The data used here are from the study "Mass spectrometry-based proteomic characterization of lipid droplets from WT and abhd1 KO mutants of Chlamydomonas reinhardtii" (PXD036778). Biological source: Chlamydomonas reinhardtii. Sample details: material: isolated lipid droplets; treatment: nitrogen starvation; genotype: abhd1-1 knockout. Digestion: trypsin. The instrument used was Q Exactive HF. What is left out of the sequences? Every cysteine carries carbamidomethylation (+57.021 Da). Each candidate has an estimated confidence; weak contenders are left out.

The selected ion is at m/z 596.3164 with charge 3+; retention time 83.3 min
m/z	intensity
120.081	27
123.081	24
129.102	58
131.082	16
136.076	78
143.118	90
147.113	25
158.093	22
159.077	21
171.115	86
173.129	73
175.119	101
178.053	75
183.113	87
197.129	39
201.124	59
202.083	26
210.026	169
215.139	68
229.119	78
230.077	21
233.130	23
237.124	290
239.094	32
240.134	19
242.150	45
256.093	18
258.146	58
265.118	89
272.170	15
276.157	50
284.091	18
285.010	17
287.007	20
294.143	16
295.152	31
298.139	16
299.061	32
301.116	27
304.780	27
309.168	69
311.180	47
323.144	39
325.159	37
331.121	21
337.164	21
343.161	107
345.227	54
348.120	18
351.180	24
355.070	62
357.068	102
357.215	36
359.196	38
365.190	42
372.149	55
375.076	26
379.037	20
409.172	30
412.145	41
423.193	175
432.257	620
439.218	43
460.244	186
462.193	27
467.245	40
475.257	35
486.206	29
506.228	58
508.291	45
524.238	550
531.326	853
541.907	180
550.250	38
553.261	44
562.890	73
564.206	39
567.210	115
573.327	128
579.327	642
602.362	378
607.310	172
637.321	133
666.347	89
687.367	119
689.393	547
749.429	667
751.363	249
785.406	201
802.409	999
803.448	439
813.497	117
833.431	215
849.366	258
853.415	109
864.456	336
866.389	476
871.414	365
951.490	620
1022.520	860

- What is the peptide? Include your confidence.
  1) TYIKDSYLNSAVSAVR (0.99)

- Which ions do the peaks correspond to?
  175.119 [y1], 345.227 [y3], 432.257 [y4], 531.326 [y5], 602.362 [y6], 689.393 [y7], 803.448 [y8], 265.118 [b2], 871.414 [b7], 158.093 [y1-NH3], 853.415 [b7-H2O], 237.124 [a2], 240.134 [internal-SAV-H2O], 258.146 [internal-SAV], 357.215 [internal-IKD], 136.076 [imm. Y]

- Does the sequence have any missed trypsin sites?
  1, located after K4.

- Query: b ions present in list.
  b2 and b7.

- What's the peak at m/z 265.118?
  m/z 265.118 represents b2, namely the first 2 residues (TY), charge 1+.

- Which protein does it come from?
  Chitin-binding type-2 domain-containing protein (CHLRE_08g363100v5, A0A2K3DGN6), residues 1283 to 1298; number of other genes with the same peptide: 1.